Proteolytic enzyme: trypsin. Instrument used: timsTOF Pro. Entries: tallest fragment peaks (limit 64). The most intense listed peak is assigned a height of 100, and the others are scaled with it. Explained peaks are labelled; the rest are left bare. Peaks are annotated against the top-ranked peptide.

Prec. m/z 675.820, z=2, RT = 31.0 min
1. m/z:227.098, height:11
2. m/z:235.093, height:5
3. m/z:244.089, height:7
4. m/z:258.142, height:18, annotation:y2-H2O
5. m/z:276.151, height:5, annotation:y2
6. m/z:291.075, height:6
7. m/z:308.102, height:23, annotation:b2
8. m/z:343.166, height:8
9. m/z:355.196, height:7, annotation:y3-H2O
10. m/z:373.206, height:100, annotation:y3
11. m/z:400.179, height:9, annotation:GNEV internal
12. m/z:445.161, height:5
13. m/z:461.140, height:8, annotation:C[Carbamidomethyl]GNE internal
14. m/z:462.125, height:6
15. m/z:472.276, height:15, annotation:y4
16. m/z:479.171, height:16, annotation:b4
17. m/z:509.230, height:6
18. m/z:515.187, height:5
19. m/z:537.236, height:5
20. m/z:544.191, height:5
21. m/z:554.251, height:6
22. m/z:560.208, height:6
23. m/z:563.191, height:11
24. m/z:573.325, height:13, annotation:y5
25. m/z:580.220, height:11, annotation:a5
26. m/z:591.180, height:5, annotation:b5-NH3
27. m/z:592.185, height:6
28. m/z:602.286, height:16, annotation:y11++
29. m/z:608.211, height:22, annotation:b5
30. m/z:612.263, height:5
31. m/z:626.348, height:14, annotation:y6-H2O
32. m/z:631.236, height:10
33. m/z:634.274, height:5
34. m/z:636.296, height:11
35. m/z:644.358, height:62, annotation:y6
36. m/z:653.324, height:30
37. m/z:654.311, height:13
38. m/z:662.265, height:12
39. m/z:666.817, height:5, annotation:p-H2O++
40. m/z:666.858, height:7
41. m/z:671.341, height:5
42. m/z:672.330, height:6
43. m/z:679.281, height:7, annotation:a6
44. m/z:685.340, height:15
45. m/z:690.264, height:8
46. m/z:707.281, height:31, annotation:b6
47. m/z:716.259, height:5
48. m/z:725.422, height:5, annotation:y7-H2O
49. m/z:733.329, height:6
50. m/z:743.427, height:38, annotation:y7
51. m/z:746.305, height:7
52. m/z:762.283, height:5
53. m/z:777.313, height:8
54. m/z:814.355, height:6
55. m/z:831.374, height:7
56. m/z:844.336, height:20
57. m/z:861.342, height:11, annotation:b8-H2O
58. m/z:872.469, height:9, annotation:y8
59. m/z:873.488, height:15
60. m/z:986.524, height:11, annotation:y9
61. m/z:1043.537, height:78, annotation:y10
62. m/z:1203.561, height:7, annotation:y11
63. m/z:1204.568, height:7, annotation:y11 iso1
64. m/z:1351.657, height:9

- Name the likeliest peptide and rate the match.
  FC[Carbamidomethyl]GNEVATVPEK [0.99]

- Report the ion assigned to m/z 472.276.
  The ion y4 accounts for m/z 472.276: the last 4 residues (VPEK), charge 1+.

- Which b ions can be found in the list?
  b2, b4, b5 and b6.

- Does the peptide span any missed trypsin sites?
  No, none.